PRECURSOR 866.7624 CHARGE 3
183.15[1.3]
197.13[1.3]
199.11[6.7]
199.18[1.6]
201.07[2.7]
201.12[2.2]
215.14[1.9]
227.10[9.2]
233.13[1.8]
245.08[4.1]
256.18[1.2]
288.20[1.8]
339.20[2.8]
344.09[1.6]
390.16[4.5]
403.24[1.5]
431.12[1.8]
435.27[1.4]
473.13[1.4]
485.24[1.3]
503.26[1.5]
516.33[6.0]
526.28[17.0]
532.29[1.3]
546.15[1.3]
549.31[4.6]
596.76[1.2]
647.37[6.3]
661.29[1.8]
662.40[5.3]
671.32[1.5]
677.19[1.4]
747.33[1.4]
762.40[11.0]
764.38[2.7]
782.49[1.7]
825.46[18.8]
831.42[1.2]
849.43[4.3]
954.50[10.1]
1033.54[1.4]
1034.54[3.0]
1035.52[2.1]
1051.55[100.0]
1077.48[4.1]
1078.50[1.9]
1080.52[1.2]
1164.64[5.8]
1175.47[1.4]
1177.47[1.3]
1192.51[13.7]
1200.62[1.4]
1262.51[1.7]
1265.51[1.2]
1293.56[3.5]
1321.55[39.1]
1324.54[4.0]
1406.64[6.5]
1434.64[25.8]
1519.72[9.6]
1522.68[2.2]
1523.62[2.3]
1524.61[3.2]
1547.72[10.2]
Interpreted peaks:
199.11,int(PE-CO)
227.10,int(PE)
245.08,int(DE)
256.18,b2
288.20,y2
344.09,int(C[Nethylmaleimide]D)
390.16,int(PEY)
403.24,b3
431.12,int(DSC[Nethylmaleimide])
435.27,y3
473.13,int(C[Nethylmaleimide]DE)
516.33,b4
526.28,y8++
532.29,y4-NH3
546.15,int(DSC[Nethylmaleimide]D)
549.31,y4
596.76,b9++
647.37,b5
661.29,b10++
662.40,y5
762.40,b6
825.46,y6
831.42,b7-H2O
849.43,b7
954.50,y7
1033.54,y8-H2O
1034.54,y8-NH3
1051.55,y8
1077.48,b8
1164.64,y9
1175.47,b9-NH3
1192.51,b9
1293.56,a10
1321.55,b10
1406.64,a11
1434.64,b11
1519.72,a12
1547.72,b12
Leading candidate: RVFIMDSC[Nethylmaleimide]DELIPEYLNFIR, 99%
Modifications: N-ethylmaleimide on C8
Elemental formula: C118H180N28O34S2
Matched intensity: 88%
Bonds covered: 17 of 19
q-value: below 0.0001
From protein: Heat shock protein HSP 90-beta (Hsp90ab1, P34058)

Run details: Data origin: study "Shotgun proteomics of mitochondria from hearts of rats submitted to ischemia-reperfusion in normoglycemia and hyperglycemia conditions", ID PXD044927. Sampled organism(s): Rattus norvegicus. Experimental condition: material: cardiac mitochondria; treatment: ex vivo ischemia-reperfusion; medium: hyperglycemic Krebs-Henseleit buffer. For digestion, trypsin was used. Instrument = Q Exactive HF.